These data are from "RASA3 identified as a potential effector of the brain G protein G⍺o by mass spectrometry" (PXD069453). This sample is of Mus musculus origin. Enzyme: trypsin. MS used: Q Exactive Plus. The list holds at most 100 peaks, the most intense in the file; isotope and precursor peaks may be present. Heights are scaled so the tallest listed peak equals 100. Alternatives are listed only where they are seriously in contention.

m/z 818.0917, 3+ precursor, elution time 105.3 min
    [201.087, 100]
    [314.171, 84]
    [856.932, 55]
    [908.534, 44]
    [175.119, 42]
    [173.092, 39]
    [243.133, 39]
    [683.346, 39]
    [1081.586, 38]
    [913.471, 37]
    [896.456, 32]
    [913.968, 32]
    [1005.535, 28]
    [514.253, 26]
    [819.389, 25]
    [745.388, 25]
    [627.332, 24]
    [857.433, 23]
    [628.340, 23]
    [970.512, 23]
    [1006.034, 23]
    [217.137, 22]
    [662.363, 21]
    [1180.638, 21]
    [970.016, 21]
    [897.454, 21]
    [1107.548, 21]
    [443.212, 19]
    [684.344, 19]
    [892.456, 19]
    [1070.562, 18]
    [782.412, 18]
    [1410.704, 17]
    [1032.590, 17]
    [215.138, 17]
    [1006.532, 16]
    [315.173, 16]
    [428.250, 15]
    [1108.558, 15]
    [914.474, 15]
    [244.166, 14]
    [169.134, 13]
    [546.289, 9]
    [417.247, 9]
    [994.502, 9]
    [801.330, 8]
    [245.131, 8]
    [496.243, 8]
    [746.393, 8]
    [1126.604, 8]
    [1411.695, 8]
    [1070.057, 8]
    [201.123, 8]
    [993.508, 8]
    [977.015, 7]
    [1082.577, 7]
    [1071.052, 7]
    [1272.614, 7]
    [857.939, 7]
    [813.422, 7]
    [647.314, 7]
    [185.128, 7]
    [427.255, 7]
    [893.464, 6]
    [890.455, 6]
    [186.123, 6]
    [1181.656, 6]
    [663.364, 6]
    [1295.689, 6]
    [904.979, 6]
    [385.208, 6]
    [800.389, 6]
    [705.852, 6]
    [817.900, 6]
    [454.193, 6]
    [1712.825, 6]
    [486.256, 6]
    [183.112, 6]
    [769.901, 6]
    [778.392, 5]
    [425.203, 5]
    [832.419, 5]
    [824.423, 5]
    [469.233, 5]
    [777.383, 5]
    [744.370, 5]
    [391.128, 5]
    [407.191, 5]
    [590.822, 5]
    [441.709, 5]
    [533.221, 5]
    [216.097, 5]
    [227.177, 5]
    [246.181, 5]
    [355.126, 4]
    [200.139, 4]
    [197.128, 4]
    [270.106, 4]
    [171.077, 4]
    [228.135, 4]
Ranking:
- AELEALLSSKDDVGKNVHELER: 99%
Chemical formula: C104H174N30O38; Calculated monoisotopic mass: 2451.2605 Da; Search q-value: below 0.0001; Taxon: Mus musculus
Matched peaks: 175.119 y1, 417.247 y3, 546.289 y4, 683.346 y5, 782.412 y6, 896.456 y7, 1081.586 y9, 1180.638 y10, 590.822 y10^2+, 1295.689 y11, 1410.704 y12, 705.852 y12^2+, 769.901 y13^2+, 813.422 y14^2+, 1712.825 y15, 856.932 y15^2+, 913.471 y16^2+, 970.016 y17^2+, 1005.535 y18^2+, 1070.057 y19^2+, 1126.604 y20^2+, 201.087 b2, 314.171 b3, 443.212 b4, 514.253 b5, 627.332 b6, 1272.614 b12, 425.203 b4-H2O, 496.243 b5-H2O, 173.092 a2, 486.256 a5, 183.112 internal-LS-H2O, 185.128 internal-AL, 186.123 internal-GK, 201.123 internal-LS, 215.138 internal-EL-CO, 227.177 internal-LL, 243.133 internal-EL, 427.255 internal-LEAL, 315.173 b3 M+1, 684.344 y5 M+1, 857.433 y15^2+ M+1, 857.939 y15^2+ M+2, 897.454 y7 M+1, 913.968 y16^2+ M+1, 914.474 y16^2+ M+2, 970.512 y17^2+ M+1, 1006.034 y18^2+ M+1, 1006.532 y18^2+ M+2, 1070.562 y19^2+ M+1